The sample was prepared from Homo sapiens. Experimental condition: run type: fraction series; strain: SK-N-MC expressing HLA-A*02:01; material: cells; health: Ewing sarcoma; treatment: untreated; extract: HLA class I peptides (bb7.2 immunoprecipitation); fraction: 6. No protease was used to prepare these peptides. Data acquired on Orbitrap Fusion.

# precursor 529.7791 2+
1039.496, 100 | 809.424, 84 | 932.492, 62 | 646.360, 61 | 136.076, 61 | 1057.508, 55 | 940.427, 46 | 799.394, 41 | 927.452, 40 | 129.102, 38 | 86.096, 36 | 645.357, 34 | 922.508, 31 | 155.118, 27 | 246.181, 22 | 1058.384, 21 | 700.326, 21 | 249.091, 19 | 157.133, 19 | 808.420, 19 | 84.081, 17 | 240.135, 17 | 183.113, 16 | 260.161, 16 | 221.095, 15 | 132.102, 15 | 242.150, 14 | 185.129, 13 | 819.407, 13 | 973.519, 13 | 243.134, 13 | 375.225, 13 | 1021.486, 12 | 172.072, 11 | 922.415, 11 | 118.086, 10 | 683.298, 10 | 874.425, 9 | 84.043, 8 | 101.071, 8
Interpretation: AIASDNGAVQL, fairly confident
Formula: C44H75N13O17
Calculated mass: 1057.5404 Da
Matched intensity: 24%
Bond coverage: 4 of 10
Protein: Phosphoinositide 3-kinase regulatory subunit 4 (PIK3R4, Q99570)
Protein's organism: Homo sapiens
Precursor neutral mass: 1057.544 Da
Order not fixed by the main ion series: A1-I2, A3-A8
Fragment annotation: y1+ = 132.102 | y2+ = 260.161 | y9+ = 874.425 | b2+ = 185.129 | b8+ = 700.326 | b9+ = 799.394 | b10+ = 927.452 | y2-H2O+ = 242.150 | y2-NH3+ = 243.134 | b8-NH3+ = 683.298 | a2+ = 157.133 | immonium Q-NH3 = 84.043 | immonium L/I = 86.096 | immonium Q = 101.071